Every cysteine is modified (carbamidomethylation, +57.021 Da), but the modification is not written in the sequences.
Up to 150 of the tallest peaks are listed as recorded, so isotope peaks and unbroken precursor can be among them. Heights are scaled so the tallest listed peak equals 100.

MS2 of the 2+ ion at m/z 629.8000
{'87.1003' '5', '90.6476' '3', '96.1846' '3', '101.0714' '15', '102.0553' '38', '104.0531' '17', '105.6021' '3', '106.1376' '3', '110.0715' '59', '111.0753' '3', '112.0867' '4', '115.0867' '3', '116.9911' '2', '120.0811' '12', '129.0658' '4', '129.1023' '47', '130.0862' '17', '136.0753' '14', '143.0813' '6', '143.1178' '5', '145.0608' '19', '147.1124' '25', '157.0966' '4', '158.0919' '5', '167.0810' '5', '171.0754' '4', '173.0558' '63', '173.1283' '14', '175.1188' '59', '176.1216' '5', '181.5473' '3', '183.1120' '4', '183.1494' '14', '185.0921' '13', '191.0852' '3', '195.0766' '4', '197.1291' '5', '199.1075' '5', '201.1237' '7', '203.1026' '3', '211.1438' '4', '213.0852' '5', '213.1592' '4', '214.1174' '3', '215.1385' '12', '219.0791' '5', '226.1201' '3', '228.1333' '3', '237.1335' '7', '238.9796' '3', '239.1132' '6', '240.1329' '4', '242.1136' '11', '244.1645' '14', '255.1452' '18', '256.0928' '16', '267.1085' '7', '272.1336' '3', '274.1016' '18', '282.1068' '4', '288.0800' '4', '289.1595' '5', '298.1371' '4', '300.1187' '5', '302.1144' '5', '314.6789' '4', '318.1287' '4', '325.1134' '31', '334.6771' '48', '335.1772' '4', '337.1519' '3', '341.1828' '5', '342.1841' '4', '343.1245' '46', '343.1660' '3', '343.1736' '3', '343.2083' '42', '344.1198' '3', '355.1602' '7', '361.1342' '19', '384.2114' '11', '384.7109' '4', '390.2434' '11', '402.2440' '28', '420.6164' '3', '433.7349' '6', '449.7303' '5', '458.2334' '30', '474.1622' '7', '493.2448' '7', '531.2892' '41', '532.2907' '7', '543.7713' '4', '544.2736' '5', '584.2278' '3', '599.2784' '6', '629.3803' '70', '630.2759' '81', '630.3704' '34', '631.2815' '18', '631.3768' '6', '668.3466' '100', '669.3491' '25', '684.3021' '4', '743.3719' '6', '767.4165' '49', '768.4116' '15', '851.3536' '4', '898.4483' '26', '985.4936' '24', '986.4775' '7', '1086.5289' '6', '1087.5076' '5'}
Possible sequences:
- (+43.01)-ETSMVHELNR, 90%
PTMs: carbamylation on the N-terminus | Precursor mass error: +6.6 ppm | Intensity explained: 51% | Protein match: Protein transport protein Sec61 subunit alpha isoform 1 (SEC61A1, P61619) | Residues: 406-415 | Organism: Homo sapiens | Observed mass: 1257.585 Da
Peak assignments: 102.0553 [immonium E]; 104.0531 [immonium M]; 110.0715 [immonium H]; 111.0753 [immonium H iso1]; 112.0867 [immonium R-NH3]; 145.0608 [a1]; 158.0919 [y1-NH3]; 173.0558 [b1]; 175.1188 [y1]; 176.1216 [y1 iso1]; 191.0852 [int. SM-CO]; 219.0791 [int. SM]; 228.1333 [int. LN]; 237.1335 [int. VH]; 239.1132 [int. HE-CO]; 256.0928 [b2-H2O]; 267.1085 [int. HE]; 272.1336 [y2-NH3]; 274.1016 [b2]; 289.1595 [y2]; 334.6771 [y5^2+]; 335.1772 [y5^2+ iso1]; 343.1245 [b3-H2O]; 361.1342 [b3]; 384.2114 [y6^2+]; 384.7109 [y6^2+ iso1]; 402.2440 [y3]; 449.7303 [y7^2+]; 474.1622 [b4-H2O]; 493.2448 [y8^2+]; 531.2892 [y4]; 532.2907 [y4 iso1]; 543.7713 [y9^2+]; 544.2736 [y9^2+ iso1]; 668.3466 [y5]; 669.3491 [y5 iso1]; 767.4165 [y6]; 898.4483 [y7]; 985.4936 [y8]; 1086.5289 [y9]

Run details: Source organism: Homo sapiens. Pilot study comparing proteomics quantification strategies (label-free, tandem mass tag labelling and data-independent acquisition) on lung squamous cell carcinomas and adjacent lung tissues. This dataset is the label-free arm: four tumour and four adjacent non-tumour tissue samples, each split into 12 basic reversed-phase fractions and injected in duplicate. Recorded for this sample: material: lung tissue; clinical group: adjacent non-tumor lung; method: label-free LC-MS/MS, Q Exactive, basic reversed-phase fractionation; fraction: bRPLC fraction 02. Digested with trypsin. Peptide fragmentation: HCD.